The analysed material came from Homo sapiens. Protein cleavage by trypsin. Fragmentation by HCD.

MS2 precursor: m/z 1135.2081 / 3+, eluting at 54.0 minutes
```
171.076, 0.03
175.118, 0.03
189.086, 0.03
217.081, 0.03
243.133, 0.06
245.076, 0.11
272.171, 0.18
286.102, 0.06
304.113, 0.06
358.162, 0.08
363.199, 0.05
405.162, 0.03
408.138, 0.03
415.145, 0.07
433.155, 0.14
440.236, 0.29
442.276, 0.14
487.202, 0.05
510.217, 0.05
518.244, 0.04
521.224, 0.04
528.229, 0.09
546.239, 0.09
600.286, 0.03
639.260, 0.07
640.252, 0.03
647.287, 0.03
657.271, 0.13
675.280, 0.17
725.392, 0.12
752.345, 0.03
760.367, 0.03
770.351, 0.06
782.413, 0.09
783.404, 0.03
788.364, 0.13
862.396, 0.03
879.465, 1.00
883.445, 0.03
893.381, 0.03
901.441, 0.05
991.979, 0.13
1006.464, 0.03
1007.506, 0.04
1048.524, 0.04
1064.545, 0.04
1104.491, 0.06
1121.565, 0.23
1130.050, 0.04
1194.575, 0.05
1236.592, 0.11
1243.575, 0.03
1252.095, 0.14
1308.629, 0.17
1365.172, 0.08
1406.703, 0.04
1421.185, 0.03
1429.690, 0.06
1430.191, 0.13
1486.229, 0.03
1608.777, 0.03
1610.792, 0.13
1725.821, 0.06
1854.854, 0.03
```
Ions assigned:
y1 +R: 175.12
y2 +P: 272.17
y4 +GL: 442.28
y7 +PGE: 725.39
y7 2+: 363.20
y8 +G: 782.41
y9 +P: 879.47
y9 2+: 440.24
y11 +GQ: 1064.55
y12 +G: 1121.57
y13 +D: 1236.59
y15 +GL: 1406.70
y17 +GF: 1610.79
y18 +N(deam): 1725.82
y19 +E: 1854.85
y20 2+ +K: 991.98
y21 2+ +I: 1048.52
y22 2+ +Y: 1130.05
y23 2+ +E: 1194.58
y24 2+ +D: 1252.10
y25 2+ +I: 1308.63
y26 2+ +I: 1365.17
y27 2+ +E: 1429.69
y28 2+ +L: 1486.23
b2 +ST: 189.09
b3 +D: 304.11
b4 +E: 433.16
b5 +L: 546.24
b6 +E: 675.28
b7 +I: 788.36
b8 +I: 901.44
y24-NH3 2+: 1243.58
y27-NH3 2+: 1421.19
b2-H2O: 171.08
b3-H2O: 286.10
b4-H2O: 415.15
b5-H2O: 528.23
b6-H2O: 657.27
b7-H2O: 770.35
b8-H2O: 883.45
a4: 405.16
a5: 518.24
a6: 647.29
a7: 760.37
internal TD: 217.08
internal EL: 243.13
internal DE: 245.08
internal DEL: 358.16
internal DEY: 408.14
internal DELE: 487.20
internal IDEY: 521.22
y27 2+ M+1: 1430.19
Peptide call: STDELEIIDEYIKEN(deam)GFGLDGGQPGPGEGLPR
Probability: 0.99
Molecular formula: C148H227N37O55
Calculated mass: 3402.6103 Da
Precursor error: -2.3 ppm
Intensity explained: 92%
Species: Homo sapiens
Observed mass: 3402.602 Da
Order not fixed by the main ion series: S1-T2, G16-F17, G18-L19, G22-Q23, P26-E28, G29-L30